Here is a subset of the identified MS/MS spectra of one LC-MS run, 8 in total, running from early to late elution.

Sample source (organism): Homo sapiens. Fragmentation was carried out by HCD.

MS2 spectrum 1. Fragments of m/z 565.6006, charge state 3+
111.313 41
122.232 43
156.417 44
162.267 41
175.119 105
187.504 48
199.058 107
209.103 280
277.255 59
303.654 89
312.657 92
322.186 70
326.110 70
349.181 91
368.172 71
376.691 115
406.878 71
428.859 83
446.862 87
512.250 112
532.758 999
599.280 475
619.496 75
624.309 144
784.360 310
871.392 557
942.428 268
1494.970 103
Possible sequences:
* AHLSSQQASGQSYSSR at M+1, 90%
Assigned peaks:
mz,ion
175.119,y1
209.103,b2
303.654,b6-H2O 2+
312.657,b6 2+
322.186,b3
349.181,y3
368.172,b7-NH3 2+
376.691,b7 2+
512.250,y4
599.280,y5
624.309,b6
784.360,y7
871.392,y8
942.428,y9

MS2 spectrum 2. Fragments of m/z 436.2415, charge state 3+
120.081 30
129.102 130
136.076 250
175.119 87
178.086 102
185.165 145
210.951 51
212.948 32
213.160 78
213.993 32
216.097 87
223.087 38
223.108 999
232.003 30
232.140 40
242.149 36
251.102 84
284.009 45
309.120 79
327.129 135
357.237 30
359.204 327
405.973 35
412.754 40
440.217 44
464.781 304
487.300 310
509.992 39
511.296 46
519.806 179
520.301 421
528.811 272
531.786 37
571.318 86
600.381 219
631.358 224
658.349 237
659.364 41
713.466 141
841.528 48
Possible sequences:
* SYQSQLIKPSR, 99%
Assigned peaks:
mz,ion
136.076,Imm-Y
175.119,y1
216.097,QS internal
223.108,a2
242.149,QL internal
251.102,b2
357.237,y6 2+
359.204,y3
412.754,y7-NH3 2+
464.781,y8 2+
487.300,y4
519.806,y9-H2O 2+
520.301,y9-NH3 2+
528.811,y9 2+
600.381,y5
713.466,y6
841.528,y7

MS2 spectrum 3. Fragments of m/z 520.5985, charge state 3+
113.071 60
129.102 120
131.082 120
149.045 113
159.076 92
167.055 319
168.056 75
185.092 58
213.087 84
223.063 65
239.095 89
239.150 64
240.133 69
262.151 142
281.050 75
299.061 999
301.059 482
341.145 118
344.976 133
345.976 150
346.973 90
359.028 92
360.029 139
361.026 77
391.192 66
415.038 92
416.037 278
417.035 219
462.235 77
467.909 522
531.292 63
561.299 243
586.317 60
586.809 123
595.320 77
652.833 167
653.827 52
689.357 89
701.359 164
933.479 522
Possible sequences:
* GTPDQKPFQGLESR, 99%
Assigned peaks:
mz,ion
131.082,a2
159.076,b2
262.151,y2
341.145,PDQ internal
391.192,y3
467.909,y12 3+
531.292,y9 2+
561.299,y5
586.317,y10-H2O 2+
586.809,y10-NH3 2+
595.320,y10 2+
652.833,y11 2+
689.357,y6
701.359,y12 2+
933.479,y8

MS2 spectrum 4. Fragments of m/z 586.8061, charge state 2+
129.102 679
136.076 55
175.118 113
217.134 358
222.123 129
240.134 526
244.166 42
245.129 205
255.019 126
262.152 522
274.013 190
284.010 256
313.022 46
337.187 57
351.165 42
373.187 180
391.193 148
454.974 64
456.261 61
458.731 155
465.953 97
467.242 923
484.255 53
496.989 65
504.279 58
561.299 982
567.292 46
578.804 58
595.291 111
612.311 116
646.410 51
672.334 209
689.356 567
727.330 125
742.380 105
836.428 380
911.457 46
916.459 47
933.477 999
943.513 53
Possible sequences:
* (pyro)-QKPFQGLESR, 99%
Assigned peaks:
mz,ion
175.118,y1
217.134,PF-CO internal
222.123,b2-H2O
240.134,b2
245.129,PF internal
262.152,y2
337.187,b3
373.187,y3-H2O
391.193,y3
456.261,a4
458.731,y8-NH3 2+
467.242,y8 2+
484.255,b4
504.279,y4
561.299,y5
595.291,b5-NH3
612.311,b5
672.334,y6-NH3
689.356,y6
836.428,y7
911.457,b8
916.459,y8-NH3
933.477,y8

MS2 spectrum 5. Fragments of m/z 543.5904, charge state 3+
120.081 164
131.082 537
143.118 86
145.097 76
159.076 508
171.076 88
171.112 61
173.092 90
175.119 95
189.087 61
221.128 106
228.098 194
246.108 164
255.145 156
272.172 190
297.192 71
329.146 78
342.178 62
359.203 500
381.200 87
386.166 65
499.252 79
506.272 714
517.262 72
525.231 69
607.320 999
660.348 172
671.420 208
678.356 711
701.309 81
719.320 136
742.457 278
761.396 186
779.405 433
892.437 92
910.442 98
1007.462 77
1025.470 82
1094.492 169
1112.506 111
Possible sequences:
* SASTGLSDMTATFSPR, 99%
Assigned peaks:
mz,ion
120.081,Imm-F
131.082,a2
143.118,GL-CO internal
145.097,TA-CO internal
159.076,b2
171.076,ST-H2O internal
171.112,GL internal
173.092,TA internal
175.119,y1
189.087,ST internal
228.098,b3-H2O
246.108,b3
255.145,y2-NH3
272.172,y2
329.146,b4-H2O
342.178,y3-NH3
359.203,y3
381.200,y7-H2O 2+
386.166,b5-H2O
499.252,b6-H2O
506.272,y4
517.262,b6
607.320,y5
660.348,y6-H2O
678.356,y6
701.309,b8-H2O
719.320,b8
761.396,y7-H2O
779.405,y7
892.437,y8-H2O
910.442,y8
1007.462,y9-H2O
1025.470,y9
1094.492,y10-H2O
1112.506,y10

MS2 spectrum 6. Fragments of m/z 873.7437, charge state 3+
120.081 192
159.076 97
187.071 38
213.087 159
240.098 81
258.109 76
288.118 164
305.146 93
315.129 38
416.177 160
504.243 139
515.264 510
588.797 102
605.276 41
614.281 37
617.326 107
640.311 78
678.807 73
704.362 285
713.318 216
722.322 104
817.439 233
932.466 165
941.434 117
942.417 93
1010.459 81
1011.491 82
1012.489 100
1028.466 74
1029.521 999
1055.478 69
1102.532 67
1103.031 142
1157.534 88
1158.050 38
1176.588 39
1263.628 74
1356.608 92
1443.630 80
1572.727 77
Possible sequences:
* TGEQPYEHLTAESFPDISLNNEK, 99%
Assigned peaks:
mz,ion
120.081,Imm-F
159.076,b2
187.071,GE internal
213.087,PD internal
240.098,EQ-H2O internal
258.109,EQ internal
288.118,b3
315.129,GEQ internal
416.177,b4
504.243,y4
515.264,y9 2+
588.797,y10 2+
605.276,b11-H2O 2+
614.281,b11 2+
617.326,y5
640.311,PYEHL internal
678.807,b12 2+
704.362,y6
713.318,b13-H2O 2+
722.322,b13 2+
817.439,y7
932.466,y8
1012.489,y9-NH3
1029.521,y9
1055.478,b9
1102.532,y19 2+
1103.031,y19 2+ isotope
1158.050,y20-NH3 2+
1176.588,y10
1263.628,y11
1356.608,b12
1443.630,b13

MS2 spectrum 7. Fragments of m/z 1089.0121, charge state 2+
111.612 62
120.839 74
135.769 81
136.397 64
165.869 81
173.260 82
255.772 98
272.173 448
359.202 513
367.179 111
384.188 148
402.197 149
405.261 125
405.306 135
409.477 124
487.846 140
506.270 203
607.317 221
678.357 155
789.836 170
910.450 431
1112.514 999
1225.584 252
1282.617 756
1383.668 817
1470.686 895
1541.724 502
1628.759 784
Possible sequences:
* VTNSFSASTGLSDMTATFSPR, 99%
Assigned peaks:
mz,ion
272.173,y2
359.202,y3
384.188,b4-H2O
402.197,b4
506.270,y4
607.317,y5
678.357,y6
910.450,y8
1112.514,y10
1225.584,y11
1282.617,y12
1383.668,y13
1470.686,y14
1541.724,y15
1628.759,y16

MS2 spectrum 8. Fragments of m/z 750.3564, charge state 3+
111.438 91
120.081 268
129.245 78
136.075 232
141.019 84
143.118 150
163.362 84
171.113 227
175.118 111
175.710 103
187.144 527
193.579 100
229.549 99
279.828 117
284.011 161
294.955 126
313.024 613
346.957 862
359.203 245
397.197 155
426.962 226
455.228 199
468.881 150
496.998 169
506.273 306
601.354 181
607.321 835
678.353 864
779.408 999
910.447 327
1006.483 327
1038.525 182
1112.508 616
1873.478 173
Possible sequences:
* AVTNSFSASTGLSDMTATFSPR at M+1, 90%
Assigned peaks:
mz,ion
120.081,Imm-F
143.118,a2
171.113,b2
175.118,y1
359.203,y3
455.228,b5-H2O
506.273,y4
607.321,y5
678.353,y6
779.408,y7
910.447,y8
1112.508,y10